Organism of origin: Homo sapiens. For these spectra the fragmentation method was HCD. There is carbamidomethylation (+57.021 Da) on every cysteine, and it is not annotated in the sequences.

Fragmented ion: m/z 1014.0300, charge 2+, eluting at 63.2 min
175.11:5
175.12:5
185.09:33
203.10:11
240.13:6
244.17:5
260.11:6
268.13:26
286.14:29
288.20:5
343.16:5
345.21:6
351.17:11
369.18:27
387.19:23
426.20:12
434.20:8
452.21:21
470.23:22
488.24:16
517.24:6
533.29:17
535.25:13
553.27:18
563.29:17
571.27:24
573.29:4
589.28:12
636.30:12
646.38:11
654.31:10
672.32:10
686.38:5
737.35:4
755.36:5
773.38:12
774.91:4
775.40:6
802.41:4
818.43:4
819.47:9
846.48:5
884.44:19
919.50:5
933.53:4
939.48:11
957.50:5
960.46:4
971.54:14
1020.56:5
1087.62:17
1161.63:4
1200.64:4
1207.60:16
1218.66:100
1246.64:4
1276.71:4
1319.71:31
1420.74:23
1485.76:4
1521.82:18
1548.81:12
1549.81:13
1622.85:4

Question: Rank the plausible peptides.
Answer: TTTTTTTTPTSSTVLSTTPK
Estimated confidence: near certain, 99%

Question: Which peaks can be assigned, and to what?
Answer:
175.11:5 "a2+"
175.12:5 "?"
185.09:33 "b2-H2O+"
203.10:11 "b2+"
240.13:6 "?"
244.17:5 "y2+"
260.11:6 "?"
268.13:26 "?"
286.14:29 "b3-H2O+"
288.20:5 "?"
343.16:5 "?"
345.21:6 "y3+"
351.17:11 "?"
369.18:27 "?"
387.19:23 "b4-H2O+"
426.20:12 "?"
434.20:8 "?"
452.21:21 "?"
470.23:22 "?"
488.24:16 "b5-H2O+"
517.24:6 "?"
533.29:17 "y5+"
535.25:13 "?"
553.27:18 "?"
563.29:17 "?"
571.27:24 "?"
573.29:4 "internal PTSSTV"
589.28:12 "b6-H2O+"
636.30:12 "?"
646.38:11 "y6+"
654.31:10 "?"
672.32:10 "?"
686.38:5 "?"
737.35:4 "?"
755.36:5 "?"
773.38:12 "?"
774.91:4 "?"
775.40:6 "?"
802.41:4 "?"
818.43:4 "?"
819.47:9 "?"
846.48:5 "?"
884.44:19 "?"
919.50:5 "?"
933.53:4 "y9+"
939.48:11 "?"
957.50:5 "?"
960.46:4 "?"
971.54:14 "?"
1020.56:5 "y10+"
1087.62:17 "?"
1161.63:4 "?"
1200.64:4 "y12-H2O+"
1207.60:16 "?"
1218.66:100 "y12+"
1246.64:4 "?"
1276.71:4 "?"
1319.71:31 "y13+"
1420.74:23 "y14+"
1485.76:4 "?"
1521.82:18 "y15+"
1548.81:12 "?"
1549.81:13 "?"
1622.85:4 "y16+"